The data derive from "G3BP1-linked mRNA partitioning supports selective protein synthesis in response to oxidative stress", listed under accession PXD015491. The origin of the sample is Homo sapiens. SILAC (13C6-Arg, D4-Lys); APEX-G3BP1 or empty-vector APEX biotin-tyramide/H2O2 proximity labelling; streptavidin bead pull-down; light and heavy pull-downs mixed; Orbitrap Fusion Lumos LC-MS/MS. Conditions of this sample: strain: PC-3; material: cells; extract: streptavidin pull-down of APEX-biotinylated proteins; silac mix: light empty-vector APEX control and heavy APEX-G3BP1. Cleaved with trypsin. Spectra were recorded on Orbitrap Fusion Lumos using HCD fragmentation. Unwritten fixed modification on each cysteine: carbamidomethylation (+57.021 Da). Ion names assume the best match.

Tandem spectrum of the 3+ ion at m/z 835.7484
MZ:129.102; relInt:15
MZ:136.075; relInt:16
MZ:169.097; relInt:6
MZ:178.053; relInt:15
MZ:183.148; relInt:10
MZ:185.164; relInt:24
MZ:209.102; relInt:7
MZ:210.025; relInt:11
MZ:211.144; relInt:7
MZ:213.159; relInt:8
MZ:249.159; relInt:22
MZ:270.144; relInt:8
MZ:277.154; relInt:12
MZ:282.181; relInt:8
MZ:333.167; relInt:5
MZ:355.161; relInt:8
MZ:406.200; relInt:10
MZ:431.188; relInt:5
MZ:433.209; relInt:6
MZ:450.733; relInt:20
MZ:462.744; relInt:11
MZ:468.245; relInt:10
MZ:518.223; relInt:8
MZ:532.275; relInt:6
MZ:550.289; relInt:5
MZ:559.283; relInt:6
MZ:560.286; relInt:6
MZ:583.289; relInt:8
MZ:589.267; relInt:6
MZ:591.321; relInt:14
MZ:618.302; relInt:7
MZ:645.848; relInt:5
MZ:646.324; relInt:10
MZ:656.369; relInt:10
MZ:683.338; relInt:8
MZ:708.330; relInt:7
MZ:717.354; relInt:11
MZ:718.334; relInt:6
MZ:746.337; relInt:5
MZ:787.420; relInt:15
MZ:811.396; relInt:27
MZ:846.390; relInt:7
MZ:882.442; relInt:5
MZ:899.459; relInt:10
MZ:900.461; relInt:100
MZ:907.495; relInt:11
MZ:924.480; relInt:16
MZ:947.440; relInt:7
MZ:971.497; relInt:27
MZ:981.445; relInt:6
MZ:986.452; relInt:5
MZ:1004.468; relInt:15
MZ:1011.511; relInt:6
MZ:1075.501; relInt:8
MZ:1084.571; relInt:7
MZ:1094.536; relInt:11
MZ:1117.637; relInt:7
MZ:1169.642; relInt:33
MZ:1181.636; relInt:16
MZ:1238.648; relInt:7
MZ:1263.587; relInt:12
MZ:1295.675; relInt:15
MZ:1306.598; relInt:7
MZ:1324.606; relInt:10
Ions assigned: 900.461 y8, 971.497 y9, 249.159 a2, 450.733 y8 2+, 1181.636 y11, 136.075 Imm-Y, 1295.675 y13, 591.321 y11 2+, 277.154 b2, 907.495 y9-CH4SO, 656.369 y6, 1324.606 b13, 183.148 internal PL-CO, 282.181 internal PLA, 1306.598 b13-H2O, 1117.637 y11-CH4SO, 1084.571 y10, 1238.648 y12, 211.144 internal PL, 169.097 internal AP, 532.275 b5-H2O, 433.209 b4-H2O, 981.445 b9, 882.442 y8-H2O, 550.289 b5
Proposed peptide: YLSSVSSQETQGGPLAPM[Oxidation]TGTIEK[Label:13C(6)15N(2)]
Estimated confidence: 85%
Alternative assignments: YLSSVSSQETQGGPLAP[Oxidation]MTGTIEK[Label:13C(6)15N(2)], 5%
Elemental formula: C100[13C]6H173N25[15N]2O40S
Error: +1.5 ppm
Explained intensity: 47%
Bonds covered: 10 of 23
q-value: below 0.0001
Taxon: Homo sapiens
Stretches of unproven order: Y1-L2, S3-V5, S6-E9, T10-Q11, P17-M18, T19-K24